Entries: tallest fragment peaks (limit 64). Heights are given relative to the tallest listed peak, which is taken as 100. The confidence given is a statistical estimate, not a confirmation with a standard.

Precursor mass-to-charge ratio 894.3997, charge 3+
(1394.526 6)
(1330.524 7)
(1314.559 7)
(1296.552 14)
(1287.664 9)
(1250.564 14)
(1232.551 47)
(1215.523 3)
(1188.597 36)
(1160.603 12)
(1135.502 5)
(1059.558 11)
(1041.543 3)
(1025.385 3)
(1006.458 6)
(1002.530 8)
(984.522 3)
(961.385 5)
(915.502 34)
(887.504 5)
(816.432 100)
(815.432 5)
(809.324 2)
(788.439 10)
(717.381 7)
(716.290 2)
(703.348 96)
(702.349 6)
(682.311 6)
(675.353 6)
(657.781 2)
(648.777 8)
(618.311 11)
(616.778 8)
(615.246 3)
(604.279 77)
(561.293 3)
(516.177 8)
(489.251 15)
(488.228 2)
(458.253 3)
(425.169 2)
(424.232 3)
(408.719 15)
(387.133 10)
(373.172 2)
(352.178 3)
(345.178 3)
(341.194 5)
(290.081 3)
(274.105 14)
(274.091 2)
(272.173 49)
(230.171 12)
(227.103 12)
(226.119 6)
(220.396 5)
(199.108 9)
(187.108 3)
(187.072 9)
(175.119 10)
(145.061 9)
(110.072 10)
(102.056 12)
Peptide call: [TMT6plex]-GSDDVLVSGEVPEC[Carbamidomethyl]EVGHM[Oxidation]S[Phospho]PR
Confidence: secure
Modifications: a TMT 6/10/11-plex tag on the N-terminus, carbamidomethylation on C14, oxidation on M19 and phosphorylation on S20 | Bond coverage: 11 of 21 | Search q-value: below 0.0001 | Protein's organism: Mus musculus | Neutral mass: 2680.177 Da
Fragment annotation:
(1394.526 6) [y11]
(1330.524 7) [y11-CH4SO]
(1314.559 7) [unknown]
(1296.552 14) [y11-H3PO4]
(1287.664 9) [b11]
(1250.564 14) [unknown]
(1232.551 47) [unknown]
(1215.523 3) [unknown]
(1188.597 36) [b10]
(1160.603 12) [a10]
(1135.502 5) [unknown]
(1059.558 11) [b9]
(1041.543 3) [b9-H2O]
(1025.385 3) [unknown]
(1006.458 6) [unknown]
(1002.530 8) [b8]
(984.522 3) [b8-H2O]
(961.385 5) [unknown]
(915.502 34) [b7]
(887.504 5) [a7]
(816.432 100) [b6]
(815.432 5) [unknown]
(809.324 2) [unknown]
(788.439 10) [a6]
(717.381 7) [unknown]
(716.290 2) [y6-CH4SO]
(703.348 96) [b5]
(702.349 6) [unknown]
(682.311 6) [y6-H3PO4]
(675.353 6) [a5]
(657.781 2) [unknown]
(648.777 8) [y11-H3PO4²⁺]
(618.311 11) [unknown]
(616.778 8) [unknown]
(615.246 3) [internal-PEC[Carbamidomethyl]EV]
(604.279 77) [b4]
(561.293 3) [unknown]
(516.177 8) [internal-PEC[Carbamidomethyl]E]
(489.251 15) [b3]
(488.228 2) [y4-H3PO4]
(458.253 3) [unknown]
(425.169 2) [unknown]
(424.232 3) [unknown]
(408.719 15) [unknown]
(387.133 10) [internal-PEC[Carbamidomethyl]]
(373.172 2) [internal-VSGE]
(352.178 3) [unknown]
(345.178 3) [unknown]
(341.194 5) [y3-H3PO4]
(290.081 3) [internal-EC[Carbamidomethyl]]
(274.105 14) [internal-SGE]
(274.091 2) [unknown]
(272.173 49) [y2]
(230.171 12) [intact tag]
(227.103 12) [internal-PE]
(226.119 6) [unknown]
(220.396 5) [unknown]
(199.108 9) [internal-PE-CO]
(187.108 3) [internal-VS]
(187.072 9) [internal-GE]
(175.119 10) [y1]
(145.061 9) [internal-SG]
(110.072 10) [Imm-H]
(102.056 12) [Imm-E]

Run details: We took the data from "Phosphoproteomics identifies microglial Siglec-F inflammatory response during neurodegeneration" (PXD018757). Taxonomy: Mus musculus. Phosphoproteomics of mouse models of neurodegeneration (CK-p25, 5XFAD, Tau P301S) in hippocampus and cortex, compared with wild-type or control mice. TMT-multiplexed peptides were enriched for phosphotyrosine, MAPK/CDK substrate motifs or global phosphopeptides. Experimental condition: method: TMT labelled, phosphopeptide enrichment, LC-MS/MS. Enzymatic digestion was performed using trypsin. How were the ions fragmented? By HCD.